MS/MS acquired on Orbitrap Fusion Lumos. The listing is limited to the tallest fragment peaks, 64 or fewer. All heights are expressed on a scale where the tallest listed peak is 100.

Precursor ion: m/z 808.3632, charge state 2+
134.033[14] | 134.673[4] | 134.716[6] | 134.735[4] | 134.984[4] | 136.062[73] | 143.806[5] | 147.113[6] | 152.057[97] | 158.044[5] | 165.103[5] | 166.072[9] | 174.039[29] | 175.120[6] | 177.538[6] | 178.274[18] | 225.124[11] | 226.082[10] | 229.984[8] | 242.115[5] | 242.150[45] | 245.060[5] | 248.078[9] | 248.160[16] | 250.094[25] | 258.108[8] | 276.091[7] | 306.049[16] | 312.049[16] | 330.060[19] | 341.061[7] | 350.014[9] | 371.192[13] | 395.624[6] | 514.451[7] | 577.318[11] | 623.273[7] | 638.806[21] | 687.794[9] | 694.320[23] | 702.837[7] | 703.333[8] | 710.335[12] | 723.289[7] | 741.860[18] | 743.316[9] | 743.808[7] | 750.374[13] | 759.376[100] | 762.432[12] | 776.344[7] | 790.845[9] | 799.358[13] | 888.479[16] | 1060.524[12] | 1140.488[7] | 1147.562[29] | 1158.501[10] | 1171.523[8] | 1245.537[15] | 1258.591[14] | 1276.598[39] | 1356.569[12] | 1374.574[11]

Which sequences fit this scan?
- LQESGDGS(ph)GKESITK	near certain

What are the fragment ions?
{"y1": 147.11, "b2-17": 225.12, "b2": 242.15, "y2": 248.16, "QE internal": 258.11, "b3": 371.19, "y5": 577.32, "y12^2": 623.27, "y13-98^2": 638.81, "y13^2": 687.79, "y14-98^2": 702.84, "y14-98^2 13C": 703.33, "y14-17^2": 743.32, "y14-17^2 13C": 743.81, "precursor-98^2": 759.38, "y7": 762.43, "precursor-18^2": 799.36, "y9-98": 888.48, "y11-98": 1060.52, "y11-18": 1140.49, "y12-98": 1147.56, "y11": 1158.50, "y12": 1245.54, "y13-98": 1276.60, "y13-18": 1356.57, "y13": 1374.57}

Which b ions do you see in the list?
b2 and b3.

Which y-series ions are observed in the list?
y1, y2, y5, y7, y11, y12 and y13.